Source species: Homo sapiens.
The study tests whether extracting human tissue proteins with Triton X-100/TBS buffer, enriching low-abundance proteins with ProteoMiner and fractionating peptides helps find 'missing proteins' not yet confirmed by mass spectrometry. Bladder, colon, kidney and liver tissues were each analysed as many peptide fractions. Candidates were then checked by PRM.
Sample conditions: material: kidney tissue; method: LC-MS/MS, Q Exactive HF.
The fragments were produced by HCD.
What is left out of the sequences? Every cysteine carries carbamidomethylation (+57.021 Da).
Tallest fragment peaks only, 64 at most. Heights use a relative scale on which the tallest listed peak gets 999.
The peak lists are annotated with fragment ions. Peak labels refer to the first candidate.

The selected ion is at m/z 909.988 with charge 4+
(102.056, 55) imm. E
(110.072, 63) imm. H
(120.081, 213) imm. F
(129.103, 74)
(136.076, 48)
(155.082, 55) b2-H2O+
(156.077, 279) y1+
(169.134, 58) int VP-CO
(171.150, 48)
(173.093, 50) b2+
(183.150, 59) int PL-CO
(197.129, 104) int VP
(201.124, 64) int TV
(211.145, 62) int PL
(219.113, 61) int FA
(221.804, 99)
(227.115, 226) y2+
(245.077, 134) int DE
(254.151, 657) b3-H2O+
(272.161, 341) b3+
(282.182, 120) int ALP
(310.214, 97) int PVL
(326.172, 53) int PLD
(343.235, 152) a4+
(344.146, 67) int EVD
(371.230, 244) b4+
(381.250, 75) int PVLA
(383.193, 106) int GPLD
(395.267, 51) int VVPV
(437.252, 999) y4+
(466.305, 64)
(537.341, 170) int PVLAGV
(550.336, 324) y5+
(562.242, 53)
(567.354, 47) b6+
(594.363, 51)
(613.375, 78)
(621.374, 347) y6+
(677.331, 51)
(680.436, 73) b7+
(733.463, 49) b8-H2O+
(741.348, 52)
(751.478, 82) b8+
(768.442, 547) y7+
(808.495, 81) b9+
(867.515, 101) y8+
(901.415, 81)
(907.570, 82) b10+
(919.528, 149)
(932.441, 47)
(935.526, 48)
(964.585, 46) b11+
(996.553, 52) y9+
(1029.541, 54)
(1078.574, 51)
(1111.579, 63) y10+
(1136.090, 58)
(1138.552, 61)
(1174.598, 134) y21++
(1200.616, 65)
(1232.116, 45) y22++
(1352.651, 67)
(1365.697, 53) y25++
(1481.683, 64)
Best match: ATVVPVLAGVGPLDPQSLRPNSEEVDEVFALPLAH (very strong)
PTMs: none
Elemental formula: C164H262N42O51
Calculated monoisotopic mass: 3635.9199 Da
Bond coverage: 20 of 34
Taxon: Homo sapiens